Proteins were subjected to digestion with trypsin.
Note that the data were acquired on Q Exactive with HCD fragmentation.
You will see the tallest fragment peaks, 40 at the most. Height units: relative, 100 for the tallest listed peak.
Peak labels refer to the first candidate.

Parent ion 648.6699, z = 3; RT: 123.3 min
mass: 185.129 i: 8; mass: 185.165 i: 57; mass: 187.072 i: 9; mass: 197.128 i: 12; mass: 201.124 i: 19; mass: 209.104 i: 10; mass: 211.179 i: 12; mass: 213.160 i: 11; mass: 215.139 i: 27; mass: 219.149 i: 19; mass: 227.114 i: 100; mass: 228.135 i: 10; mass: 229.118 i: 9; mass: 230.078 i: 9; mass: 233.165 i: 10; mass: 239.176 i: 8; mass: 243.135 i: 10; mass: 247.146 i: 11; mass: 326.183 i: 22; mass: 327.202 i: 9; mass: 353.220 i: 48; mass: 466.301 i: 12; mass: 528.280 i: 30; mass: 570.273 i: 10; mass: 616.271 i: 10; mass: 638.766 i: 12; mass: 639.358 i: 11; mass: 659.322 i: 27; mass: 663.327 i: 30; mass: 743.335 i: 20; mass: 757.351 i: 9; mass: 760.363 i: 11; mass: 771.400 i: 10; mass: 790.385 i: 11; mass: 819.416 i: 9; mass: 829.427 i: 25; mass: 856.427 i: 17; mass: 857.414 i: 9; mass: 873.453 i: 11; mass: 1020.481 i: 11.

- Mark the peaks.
  m/z 185.165: a2
m/z 187.072: internal EG
m/z 201.124: internal TV
m/z 209.104: y2-H2O
m/z 213.160: b2
m/z 215.139: internal IE-CO
m/z 227.114: y2
m/z 228.135: internal IN
m/z 230.078: internal ND
m/z 243.135: internal IE
m/z 326.183: y3
m/z 327.202: b3
m/z 528.280: y5
m/z 659.322: y6
m/z 743.335: b7-NH3
m/z 760.363: b7
m/z 829.427: y8
m/z 856.427: b8-NH3
m/z 857.414: y16-H2O++
m/z 873.453: b8

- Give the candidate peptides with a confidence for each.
  VINDNFGIIEGLMTTVHA 0.99

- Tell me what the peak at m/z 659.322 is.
  m/z: 659.322 | Ion: y6 | Description: the last 6 residues (MTTVHA), charge 1+

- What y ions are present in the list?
  y2, y3, y5, y6 and y8.